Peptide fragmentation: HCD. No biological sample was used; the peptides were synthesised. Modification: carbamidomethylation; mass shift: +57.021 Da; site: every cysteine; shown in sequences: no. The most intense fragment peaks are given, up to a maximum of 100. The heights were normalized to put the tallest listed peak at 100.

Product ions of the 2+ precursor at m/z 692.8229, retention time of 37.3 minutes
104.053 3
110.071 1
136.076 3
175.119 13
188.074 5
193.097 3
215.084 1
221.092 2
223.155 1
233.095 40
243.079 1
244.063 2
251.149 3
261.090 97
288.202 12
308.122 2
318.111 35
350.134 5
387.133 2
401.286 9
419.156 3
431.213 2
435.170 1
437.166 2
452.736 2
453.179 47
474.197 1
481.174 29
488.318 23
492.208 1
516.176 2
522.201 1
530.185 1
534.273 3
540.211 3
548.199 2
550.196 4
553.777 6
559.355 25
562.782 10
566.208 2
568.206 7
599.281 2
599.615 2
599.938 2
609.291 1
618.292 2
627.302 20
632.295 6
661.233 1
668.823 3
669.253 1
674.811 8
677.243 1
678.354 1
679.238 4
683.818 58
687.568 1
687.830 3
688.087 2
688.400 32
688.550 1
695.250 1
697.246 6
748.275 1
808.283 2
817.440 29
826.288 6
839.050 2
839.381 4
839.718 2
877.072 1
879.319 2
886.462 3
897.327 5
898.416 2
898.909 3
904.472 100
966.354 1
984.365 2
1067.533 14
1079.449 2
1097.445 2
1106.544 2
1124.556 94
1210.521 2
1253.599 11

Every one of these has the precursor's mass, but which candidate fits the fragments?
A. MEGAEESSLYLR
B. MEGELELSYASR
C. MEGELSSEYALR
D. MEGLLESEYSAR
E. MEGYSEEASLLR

E
For the b and y ions, the match counts are 12 for A, 10 for B, 12 for C, 10 for D and 25 for E.

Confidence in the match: near certain
Explained peaks: 104.05 = immonium M; 136.08 = immonium Y; 175.12 = y1; 193.10 = GY-CO internal; 221.09 = GY internal; 233.10 = a2; 243.08 = b2-H2O; 261.09 = b2; 288.20 = y2; 308.12 = GYS internal; 318.11 = b3; 350.13 = EGY internal; 401.29 = y3; 437.17 = EGYS internal; 452.74 = y8^2; 453.18 = a4; 481.17 = b4; 488.32 = y4; 534.27 = y9^2; 540.21 = a5; 550.20 = b5-H2O; 553.78 = y10-H2O^2; 559.36 = y5; 562.78 = y10^2; 568.21 = b5; 618.29 = y11-H2O^2; 627.30 = y11^2; 669.25 = a6; 679.24 = b6-H2O; 683.82 = p-H2O^2; 688.40 = y6; 697.25 = b6; 808.28 = b7-H2O; 817.44 = y7; 826.29 = b7; 879.32 = b8-H2O; 886.46 = y8-H2O; 897.33 = b8; 904.47 = y8; 966.35 = b9-H2O; 984.37 = b9; 1067.53 = y9; 1097.45 = b10; 1106.54 = y10-H2O; 1124.56 = y10; 1210.52 = b11; 1253.60 = y11